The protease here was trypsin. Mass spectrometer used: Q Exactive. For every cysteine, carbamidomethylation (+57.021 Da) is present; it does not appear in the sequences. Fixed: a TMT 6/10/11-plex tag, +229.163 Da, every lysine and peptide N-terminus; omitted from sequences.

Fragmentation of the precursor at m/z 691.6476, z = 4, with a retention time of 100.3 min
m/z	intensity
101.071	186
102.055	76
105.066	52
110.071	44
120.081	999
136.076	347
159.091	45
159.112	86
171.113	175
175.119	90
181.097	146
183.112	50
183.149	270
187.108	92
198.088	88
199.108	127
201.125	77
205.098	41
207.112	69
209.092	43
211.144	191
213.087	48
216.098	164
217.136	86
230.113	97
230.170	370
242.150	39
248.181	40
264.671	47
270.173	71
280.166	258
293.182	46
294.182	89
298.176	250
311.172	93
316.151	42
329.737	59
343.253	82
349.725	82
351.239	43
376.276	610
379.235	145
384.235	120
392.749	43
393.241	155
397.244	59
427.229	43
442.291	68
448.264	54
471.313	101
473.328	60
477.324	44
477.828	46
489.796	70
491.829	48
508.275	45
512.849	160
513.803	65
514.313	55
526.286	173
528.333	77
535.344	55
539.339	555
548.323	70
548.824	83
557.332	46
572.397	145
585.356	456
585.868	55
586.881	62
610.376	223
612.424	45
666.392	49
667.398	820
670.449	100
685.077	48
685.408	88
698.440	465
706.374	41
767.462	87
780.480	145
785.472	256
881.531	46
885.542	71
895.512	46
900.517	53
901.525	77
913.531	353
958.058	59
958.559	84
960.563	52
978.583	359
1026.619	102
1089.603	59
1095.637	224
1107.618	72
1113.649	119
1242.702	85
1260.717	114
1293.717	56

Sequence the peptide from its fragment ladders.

The precursor ion (m/z 691.6476, charge 4+) has a neutral mass of 2762.561 Da.

From the C-terminus, the y series, with water plus one proton (19.018) as its origin:
y1 376.276: +357.258 = K(+229.16)
y2 539.339: +163.063 = Y
y3 610.376: +71.037 = A
y4 667.398: +57.022 = G
y5 780.480: +113.082 = L/I
y6 881.531: +101.051 = T
y7 978.583: +97.052 = P
y8 1107.618: +129.035 = E
y 1293.717: +186.099 = tentatively W, or S + V, order unknown
From the end of the y ladder to the whole peptide (MH+): 1469.85 = an unread stretch

Starting from a proton (1.007), the b series reads from the N-terminus:
b1 343.253: +342.246 = L/I with the terminal +229.16
b2 471.313: +128.060 = Q
b3 528.333: +57.020 = G
b4 585.356: +57.023 = G
b5 698.440: +113.084 = L/I
b6 785.472: +87.032 = S
b7 913.531: +128.059 = Q
b8 1026.619: +113.088 = L/I
b9 1113.649: +87.030 = S
b10 1260.717: +147.068 = F

From b 1260.717, y 1293.717 and the neutral mass: 210.14 = tentatively L/I + P, order unknown

What the steps support is LQGGLSQLSF[gap 210.14][gap 186.099]EPTLGAYK; they leave the rest open. Read L as L or I.

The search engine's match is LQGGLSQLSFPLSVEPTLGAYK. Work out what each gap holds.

The gap of 210.14 is PL, calculated 210.137.
The gap of 186.099 is SV, calculated 186.100.
The peptide's calculated mass is 2762.562 Da.

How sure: 99%
Fragment assignments: 101.071 -> immonium Q, 102.055 -> immonium E, 120.081 -> immonium F, 136.076 -> immonium Y, 159.112 -> SV-CO internal, 171.113 -> GL internal, 181.097 -> PT-H2O internal, 183.112 -> LS-H2O internal, 183.149 -> PL-CO internal, 187.108 -> SV internal, 198.088 -> SQ-H2O internal, 199.108 -> PT internal, 201.125 -> LS internal, 211.144 -> PL internal, 216.098 -> SQ internal, 230.170 -> intact tag, 242.150 -> QL internal, 270.173 -> y2++, 280.166 -> PLS-H2O internal, 298.176 -> PLS internal, 316.151 -> SVE internal, 343.253 -> b1+, 376.276 -> y1+, 397.244 -> PLSV internal, 471.313 -> b2+, 489.796 -> y7++, 526.286 -> PLSVE internal, 528.333 -> b3+, 539.339 -> y2+, 585.356 -> b4+, 610.376 -> y3+, 667.398 -> y4+, 670.449 -> a5+, 698.440 -> b5+, 767.462 -> b6-H2O+, 780.480 -> y5+, 785.472 -> b6+, 881.531 -> y6+, 885.542 -> a7+, 895.512 -> b7-H2O+, 913.531 -> b7+, 960.563 -> y7-H2O+, 978.583 -> y7+, 1026.619 -> b8+, 1095.637 -> b9-H2O+, 1107.618 -> y8+, 1113.649 -> b9+, 1242.702 -> b10-H2O+, 1260.717 -> b10+, 1293.717 -> y10+